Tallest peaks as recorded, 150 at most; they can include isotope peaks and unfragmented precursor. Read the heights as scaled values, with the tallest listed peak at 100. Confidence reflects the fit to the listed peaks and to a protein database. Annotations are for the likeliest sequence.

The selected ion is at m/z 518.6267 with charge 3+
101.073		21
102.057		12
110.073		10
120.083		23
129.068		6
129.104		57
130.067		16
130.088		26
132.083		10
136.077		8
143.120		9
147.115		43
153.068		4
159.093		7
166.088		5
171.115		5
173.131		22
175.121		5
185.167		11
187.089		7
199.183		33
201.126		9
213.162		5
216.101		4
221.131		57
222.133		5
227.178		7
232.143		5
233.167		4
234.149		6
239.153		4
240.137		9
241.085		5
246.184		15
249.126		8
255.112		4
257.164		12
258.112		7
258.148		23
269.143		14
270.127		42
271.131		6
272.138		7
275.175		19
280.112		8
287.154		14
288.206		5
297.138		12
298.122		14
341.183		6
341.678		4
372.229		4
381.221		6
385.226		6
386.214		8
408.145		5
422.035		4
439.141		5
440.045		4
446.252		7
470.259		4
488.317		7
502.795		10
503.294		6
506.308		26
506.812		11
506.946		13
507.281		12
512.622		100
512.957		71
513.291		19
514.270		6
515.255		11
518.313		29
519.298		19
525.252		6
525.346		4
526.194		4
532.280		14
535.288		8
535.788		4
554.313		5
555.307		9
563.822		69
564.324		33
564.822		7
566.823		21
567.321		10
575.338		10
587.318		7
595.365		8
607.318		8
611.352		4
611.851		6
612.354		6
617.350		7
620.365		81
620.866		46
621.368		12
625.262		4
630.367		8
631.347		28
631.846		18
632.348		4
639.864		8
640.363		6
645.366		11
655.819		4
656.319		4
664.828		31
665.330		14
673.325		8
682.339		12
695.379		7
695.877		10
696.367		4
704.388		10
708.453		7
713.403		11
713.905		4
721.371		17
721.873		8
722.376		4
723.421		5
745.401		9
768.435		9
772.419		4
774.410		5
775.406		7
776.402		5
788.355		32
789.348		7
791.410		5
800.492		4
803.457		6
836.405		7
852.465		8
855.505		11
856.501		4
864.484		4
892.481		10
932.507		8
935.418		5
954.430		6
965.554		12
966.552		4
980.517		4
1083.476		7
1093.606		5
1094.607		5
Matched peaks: 512.62 = prec-H2O+++, 620.37 = y10++, 512.96 = prec-H2O+++ M+1, 563.82 = y9++, 129.10 = y1-H2O, 620.87 = y10++ M+1, 147.12 = y1, 564.32 = y9++ M+1, 199.18 = int LI-CO, 631.35 = b10-H2O++, 130.09 = y1-NH3, 506.31 = y8++, 258.15 = y2-NH3, 566.82 = b9-H2O++, 101.07 = a1, 275.18 = y2, 513.29 = prec-H2O+++ M+2, 631.85 = b10-H2O++ M+1, 287.15 = a2, 532.28 = y4, 298.12 = b2-NH3, 682.34 = b5-NH3, 257.16 = y2-H2O, 297.14 = b2-H2O, 102.06 = immonium E, 621.37 = y10++ M+2, 645.37 = y5, 506.81 = y8++ M+1, 713.40 = y11++, 515.26 = y4-NH3, 855.51 = y7, 892.48 = b7-NH3, 567.32 = b9-H2O++ M+1, 704.39 = b11++, 502.80 = b8-H2O++, 695.88 = b11-H2O++ M+1, 555.31 = y9-NH3++, 258.11 = int QE, 695.38 = b11-H2O++, 564.82 = y9++ M+2, 227.18 = int LI, 272.14 = int DR, 159.09 = immonium W, 446.25 = b7-H2O++, 514.27 = y4-H2O, 385.23 = int IDR, 503.29 = b8-H2O++ M+1, 341.18 = b5-H2O++, 612.35 = y10-NH3++ M+1, 611.85 = y10-NH3++, 525.25 = b4-H2O, 632.35 = b10-H2O++ M+2, 713.91 = y11++ M+1, 856.50 = y7 M+1
Matches:
- QWIDRPLIQEQK: very high
Elemental formula: C70H112N20O20 | Theoretical neutral mass: 1552.8362 Da | Mass error: +14.2 ppm | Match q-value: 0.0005 | Protein: DNA mismatch repair protein MutS (mutS, A0AAW9K4J7) | Neutral mass: 1552.858 Da | Order taken from the database: P6-L7, Q9-E10

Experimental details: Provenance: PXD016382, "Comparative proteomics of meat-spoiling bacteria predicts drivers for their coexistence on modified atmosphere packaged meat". The sample: material: bacterial cells; medium: meat simulation medium; time: exponential growth phase. Enzymatic digestion was performed using trypsin. Acquired on Q Exactive HF-X with HCD.